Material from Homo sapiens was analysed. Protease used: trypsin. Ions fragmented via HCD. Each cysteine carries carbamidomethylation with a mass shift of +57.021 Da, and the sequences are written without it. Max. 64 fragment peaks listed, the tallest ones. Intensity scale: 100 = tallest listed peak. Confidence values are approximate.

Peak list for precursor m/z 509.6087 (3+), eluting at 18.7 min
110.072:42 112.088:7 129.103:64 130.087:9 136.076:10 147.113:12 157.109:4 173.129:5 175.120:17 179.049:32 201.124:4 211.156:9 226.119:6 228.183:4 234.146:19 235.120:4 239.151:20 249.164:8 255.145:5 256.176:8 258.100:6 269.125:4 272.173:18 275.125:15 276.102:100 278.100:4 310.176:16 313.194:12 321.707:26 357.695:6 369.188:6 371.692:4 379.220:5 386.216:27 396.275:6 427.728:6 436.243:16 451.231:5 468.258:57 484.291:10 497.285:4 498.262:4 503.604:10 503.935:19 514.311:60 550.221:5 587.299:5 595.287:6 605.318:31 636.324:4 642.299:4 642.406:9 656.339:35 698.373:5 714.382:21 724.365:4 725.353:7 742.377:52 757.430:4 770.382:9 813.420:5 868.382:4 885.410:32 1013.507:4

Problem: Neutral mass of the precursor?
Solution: Computed: 1525.804 Da. Method: (m/z − 1.00728) × 3.

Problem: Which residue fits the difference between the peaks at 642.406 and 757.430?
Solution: The observed gap, 115.024, agrees with the residue mass of aspartate (D), 115.027.

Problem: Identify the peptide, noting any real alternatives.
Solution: VRVEGDNDKKNPR, probability 99%

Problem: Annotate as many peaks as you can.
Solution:
112.09 → Imm-R-NH3
157.11 → y1-H2O
175.12 → y1
228.18 → a2
239.15 → b2-NH3
255.15 → y2-NH3
256.18 → b2
272.17 → y2
313.19 → y5-NH3++
321.71 → y5++
369.19 → y3-NH3
379.22 → y6++
386.22 → y3
427.73 → y7-NH3++
436.24 → y7++
484.29 → b4
497.29 → y4-NH3
503.60 → parent-H2O+++
503.94 → parent-NH3+++
514.31 → y4
636.32 → y11++
642.41 → y5
656.34 → b6
714.38 → y12++
757.43 → y6
770.38 → b7
868.38 → b8-NH3
885.41 → b8
1013.51 → b9

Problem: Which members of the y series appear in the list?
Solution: y1, y2, y3, y4, y5, y6, y7, y11 and y12.

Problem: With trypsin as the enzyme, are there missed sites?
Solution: Missed cleavage count: 3; located after R2, K9 and K10.

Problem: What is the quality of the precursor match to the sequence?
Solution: Error in ppm: +5.3 (calculated m/z 509.6060).

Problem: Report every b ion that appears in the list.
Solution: b2, b4, b6, b7, b8 and b9.